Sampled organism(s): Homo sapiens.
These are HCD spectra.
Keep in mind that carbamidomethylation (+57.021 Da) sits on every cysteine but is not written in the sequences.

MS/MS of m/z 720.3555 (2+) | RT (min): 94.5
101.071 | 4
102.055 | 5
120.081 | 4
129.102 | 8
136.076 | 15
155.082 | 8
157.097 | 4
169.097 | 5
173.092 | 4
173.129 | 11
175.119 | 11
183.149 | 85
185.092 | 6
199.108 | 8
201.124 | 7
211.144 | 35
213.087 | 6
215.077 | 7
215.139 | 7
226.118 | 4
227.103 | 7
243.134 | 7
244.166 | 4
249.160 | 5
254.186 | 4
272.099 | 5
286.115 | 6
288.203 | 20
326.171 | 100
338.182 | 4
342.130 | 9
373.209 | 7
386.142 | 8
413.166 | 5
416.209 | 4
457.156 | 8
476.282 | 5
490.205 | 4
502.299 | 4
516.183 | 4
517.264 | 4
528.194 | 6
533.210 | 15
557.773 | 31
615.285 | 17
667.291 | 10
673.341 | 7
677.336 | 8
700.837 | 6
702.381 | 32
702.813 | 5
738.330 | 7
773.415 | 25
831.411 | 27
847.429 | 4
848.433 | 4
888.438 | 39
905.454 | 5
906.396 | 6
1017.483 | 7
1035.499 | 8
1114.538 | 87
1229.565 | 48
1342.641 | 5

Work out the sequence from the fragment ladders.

Precursor (2+) at m/z 720.3555: neutral mass 1438.696 Da.

Stepping through the y ions from the C-terminus, beginning from water plus a proton (19.018):
y1 175.119: +156.101 = R
y(n) 476.282: +301.163 = residues left unassigned
y(n) 702.381: +226.099 = a gap that fits E + P (order open)
y(n) 773.415: +71.034 = A
y(n) 888.438: +115.023 = D
y(n) 1017.483: +129.045 = E
y(n) 1114.538: +97.055 = P
y(n) 1229.565: +115.027 = D
y(n) 1342.641: +113.076 = L/I
Taking the last y ion from MH+ leaves 97.06 = P

b ladder from the N-terminus, baseline proton = 1.007:
b2 211.144: +210.137 = a gap that fits L/I + P (order open)
b3 326.171: +115.027 = D
b(n) 667.291: +341.120 = residues left unassigned
b(n) 738.330: +71.039 = A

That gives PLDPEDA[gap 226.099][gap 301.163]R; these steps do not settle the rest. Any L could be I.

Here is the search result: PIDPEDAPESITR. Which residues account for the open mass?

226.099 Da is PE, whose residues add up to 226.095.
301.163 Da is SIT, whose residues add up to 301.164.
Whole peptide: calculated 1438.694 Da, measured 1438.696.

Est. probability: 0.99
Peaks accounted for: b3+ = 326.171, y10+ = 1114.538, a2+ = 183.149, y11+ = 1229.565, y8+ = 888.438, b2+ = 211.144, y6+ = 702.381, y10++ = 557.773, y7+ = 773.415, y11++ = 615.285, y1+ = 175.119, SI-CO internal = 173.129, b6+ = 667.291, DPE internal = 342.130, DPED internal = 457.156, PE-CO internal = 199.108, b7+ = 738.330, y9+ = 1017.483, PE internal = 227.103, SI internal = 201.124, IT internal = 215.139, DP internal = 213.087, DP-CO internal = 185.092, PEDA internal = 413.166, y4+ = 476.282, imm. E = 102.055, AP internal = 169.097, y12+ = 1342.641